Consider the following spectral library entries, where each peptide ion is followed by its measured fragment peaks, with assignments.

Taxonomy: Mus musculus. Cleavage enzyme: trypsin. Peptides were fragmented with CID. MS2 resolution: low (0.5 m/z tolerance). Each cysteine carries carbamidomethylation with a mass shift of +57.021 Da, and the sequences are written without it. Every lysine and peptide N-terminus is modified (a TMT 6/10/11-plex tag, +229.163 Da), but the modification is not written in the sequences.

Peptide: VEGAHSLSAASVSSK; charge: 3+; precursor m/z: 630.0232
mass 376.30 | I 20 | ion y1;
mass 377.30 | I 3 | ion y1 isotope;
mass 405.74 | I 3 | ion b6++;
mass 416.26 | I 2;
mass 453.69 | I 5;
mass 457.30 | I 3;
mass 462.22 | I 5 | ion b7++;
mass 463.29 | I 24 | ion y2;
mass 464.31 | I 5 | ion y2 isotope;
mass 505.55 | I 7;
mass 506.34 | I 4;
mass 514.34 | I 2;
mass 529.34 | I 2;
mass 530.14 | I 2;
mass 532.57 | I 18;
mass 541.42 | I 10 | ion b9++;
mass 550.29 | I 47 | ion y3;
mass 551.25 | I 12 | ion y3 isotope;
mass 568.07 | I 2;
mass 577.10 | I 52 | ion b10++;
mass 583.07 | I 2;
mass 585.63 | I 3;
mass 589.89 | I 25;
mass 590.65 | I 2;
mass 591.58 | I 4;
mass 595.48 | I 17;
mass 597.43 | I 5;
mass 598.35 | I 2;
mass 603.27 | I 2;
mass 604.12 | I 5;
mass 606.38 | I 2;
mass 609.41 | I 3;
mass 610.09 | I 2;
mass 611.68 | I 30;
mass 613.75 | I 3;
mass 614.38 | I 3;
mass 615.67 | I 18;
mass 616.90 | I 2;
mass 618.16 | I 30;
mass 620.21 | I 14 | ion b11++;
mass 620.88 | I 14;
mass 621.57 | I 15;
mass 624.07 | I 29 | ion prec-H2O+++;
mass 624.80 | I 4;
mass 649.33 | I 9 | ion y4;
mass 650.34 | I 2 | ion y4 isotope;
mass 656.05 | I 2;
mass 661.07 | I 100 | ion b12-H2O++;
mass 669.93 | I 15 | ion b12++;
mass 696.21 | I 2;
mass 704.50 | I 11 | ion b13-H2O++;
mass 713.54 | I 43 | ion b13++;
mass 736.30 | I 14 | ion y5;
mass 737.28 | I 6 | ion y5 isotope;
mass 738.73 | I 4;
mass 748.12 | I 18 | ion b14-H2O++;
mass 757.06 | I 22 | ion b14++;
mass 803.29 | I 2;
mass 807.35 | I 7 | ion y6;
mass 808.40 | I 3 | ion y6 isotope;
mass 878.35 | I 3;
mass 884.25 | I 2;
mass 917.28 | I 2;
mass 965.43 | I 3 | ion y8
Reliability: confident